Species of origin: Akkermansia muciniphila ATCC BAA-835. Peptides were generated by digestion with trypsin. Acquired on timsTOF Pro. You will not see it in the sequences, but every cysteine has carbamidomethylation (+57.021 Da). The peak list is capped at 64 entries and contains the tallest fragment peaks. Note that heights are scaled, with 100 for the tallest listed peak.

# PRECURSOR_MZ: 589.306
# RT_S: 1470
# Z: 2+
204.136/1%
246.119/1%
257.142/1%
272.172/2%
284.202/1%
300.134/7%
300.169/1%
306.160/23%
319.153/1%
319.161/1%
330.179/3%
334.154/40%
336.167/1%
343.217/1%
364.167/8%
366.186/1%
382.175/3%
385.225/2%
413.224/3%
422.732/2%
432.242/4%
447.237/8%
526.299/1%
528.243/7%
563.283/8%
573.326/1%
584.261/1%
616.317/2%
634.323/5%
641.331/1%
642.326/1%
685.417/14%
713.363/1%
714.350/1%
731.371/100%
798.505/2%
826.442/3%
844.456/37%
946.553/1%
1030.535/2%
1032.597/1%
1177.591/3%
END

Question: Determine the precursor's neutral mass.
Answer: Subtract 1.00728 from the m/z and multiply the result by 2: 1176.597 Da.

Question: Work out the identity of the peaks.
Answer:
204.14 y2
272.17 WL-CO internal
300.13 PAM internal
300.17 WL internal
306.16 a2
319.16 y3
334.15 b2
366.19 y7²⁺
422.73 y8²⁺
432.24 y4
447.24 b3
528.24 PAMLD internal
563.28 y5
634.32 y6
713.36 y7-H2O
714.35 y7-NH3
731.37 y7
826.44 y8-H2O
844.46 y8
1030.54 y9

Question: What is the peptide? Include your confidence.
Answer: FWLPAMLDGK
Conf.: 0.99
Next best: none

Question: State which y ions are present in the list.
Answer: y2, y3, y4, y5, y6, y7, y8 and y9.

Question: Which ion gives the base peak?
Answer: The peak at m/z 731.371 is the ion y7, which here means the last 7 residues (PAMLDGK), charge 1+.

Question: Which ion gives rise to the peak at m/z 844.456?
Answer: The ion y8 accounts for m/z 844.456: the last 8 residues (LPAMLDGK), charge 1+.